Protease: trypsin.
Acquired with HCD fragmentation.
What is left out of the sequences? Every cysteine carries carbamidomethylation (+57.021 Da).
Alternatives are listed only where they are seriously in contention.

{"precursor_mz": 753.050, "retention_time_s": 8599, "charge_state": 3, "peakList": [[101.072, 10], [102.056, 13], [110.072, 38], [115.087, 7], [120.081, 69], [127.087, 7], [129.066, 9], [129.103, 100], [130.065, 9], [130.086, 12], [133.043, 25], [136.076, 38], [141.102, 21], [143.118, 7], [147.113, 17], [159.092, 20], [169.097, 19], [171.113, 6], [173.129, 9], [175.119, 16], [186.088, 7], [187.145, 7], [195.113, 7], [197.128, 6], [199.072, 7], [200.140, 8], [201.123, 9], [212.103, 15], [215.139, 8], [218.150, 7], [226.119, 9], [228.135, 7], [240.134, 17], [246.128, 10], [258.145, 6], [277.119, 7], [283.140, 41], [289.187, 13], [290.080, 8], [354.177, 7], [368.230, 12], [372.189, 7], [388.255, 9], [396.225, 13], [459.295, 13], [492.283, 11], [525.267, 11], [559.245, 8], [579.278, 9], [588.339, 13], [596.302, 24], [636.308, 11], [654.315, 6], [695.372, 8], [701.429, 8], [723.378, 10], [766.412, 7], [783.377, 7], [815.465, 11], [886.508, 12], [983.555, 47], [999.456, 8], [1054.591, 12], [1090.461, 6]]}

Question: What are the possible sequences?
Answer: EKNPNAFECIAPANIEAVAAK
Match confidence: very strong, 99%

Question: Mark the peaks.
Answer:
ion	m/z
y1	147.113
y2	218.150
y3	289.187
y4	388.255
y5	459.295
y6	588.339
y7	701.429
y8	815.465
y9	886.508
y10	983.555
y10++	492.283
y11	1054.591
b2	258.145
b3	372.189
b6	654.315
b9	1090.461
y1-H2O	129.103
y1-NH3	130.086
y2-H2O	200.140
y2-NH3	201.123
b2-H2O	240.134
b3-H2O	354.177
b4-H2O++	226.119
b5-H2O++	283.140
b6-H2O	636.308
b7-H2O	783.377
a1	102.056
internal-AP-CO	141.102
internal-AV-CO	143.118
internal-AP	169.097
internal-AV	171.113
internal-NA	186.088
internal-NP	212.103
internal-NI	228.135
internal-FE	277.119
internal-EC	290.080
internal-PANI	396.225
internal-PANIE	525.267
internal-PANIEA	596.302
imm(F)	120.081
imm(C(cam))	133.043

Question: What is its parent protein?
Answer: Caspase recruitment domain-containing protein 11 (CARD11, Q9BXL7), residues 1028 to 1048.